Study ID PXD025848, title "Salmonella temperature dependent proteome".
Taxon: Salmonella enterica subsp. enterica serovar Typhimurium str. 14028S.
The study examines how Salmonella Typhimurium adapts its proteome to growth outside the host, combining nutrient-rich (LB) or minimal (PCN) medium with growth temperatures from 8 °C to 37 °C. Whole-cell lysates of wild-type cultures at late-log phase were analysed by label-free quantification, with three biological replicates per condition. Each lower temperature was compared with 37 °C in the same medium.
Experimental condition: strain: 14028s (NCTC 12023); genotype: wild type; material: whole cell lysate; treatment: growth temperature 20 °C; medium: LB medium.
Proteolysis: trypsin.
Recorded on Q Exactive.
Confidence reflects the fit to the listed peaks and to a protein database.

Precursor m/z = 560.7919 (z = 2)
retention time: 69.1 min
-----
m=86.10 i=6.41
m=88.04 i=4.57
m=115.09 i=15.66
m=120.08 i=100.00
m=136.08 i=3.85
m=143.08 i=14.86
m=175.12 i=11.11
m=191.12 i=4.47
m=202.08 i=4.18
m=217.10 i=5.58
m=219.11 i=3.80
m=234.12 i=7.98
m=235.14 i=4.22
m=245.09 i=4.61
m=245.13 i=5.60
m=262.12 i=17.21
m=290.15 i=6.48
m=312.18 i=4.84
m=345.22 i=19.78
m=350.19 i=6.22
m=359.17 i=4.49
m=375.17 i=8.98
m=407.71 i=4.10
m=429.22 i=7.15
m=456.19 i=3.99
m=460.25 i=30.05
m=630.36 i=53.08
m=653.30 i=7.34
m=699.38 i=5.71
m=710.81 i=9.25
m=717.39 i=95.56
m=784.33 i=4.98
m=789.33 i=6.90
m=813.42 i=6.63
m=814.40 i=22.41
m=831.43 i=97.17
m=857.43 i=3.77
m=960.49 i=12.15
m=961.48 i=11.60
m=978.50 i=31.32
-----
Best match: AAFNSAVDAVR
Probability correct: 99%
Modified residues: none; Formula: C48H77N15O16; Calculated monoisotopic mass: 1119.5673 Da; Bonds covered: 7 of 10
Peaks accounted for:
175.12,y1
345.22,y3
460.25,y4
630.36,y6
717.39,y7
831.43,y8
978.50,y9
143.08,b2
290.15,b3
699.38,y7-H2O
350.19,y7-H2O^2
813.42,y8-H2O
814.40,y8-NH3
407.71,y8-NH3^2
960.49,y9-H2O
961.48,y9-NH3
115.09,a2
191.12,internal-AF-CO
202.08,internal-NS
219.11,internal-AF
234.12,internal-FN-CO
262.12,internal-FN
88.04,imm D
120.08,imm F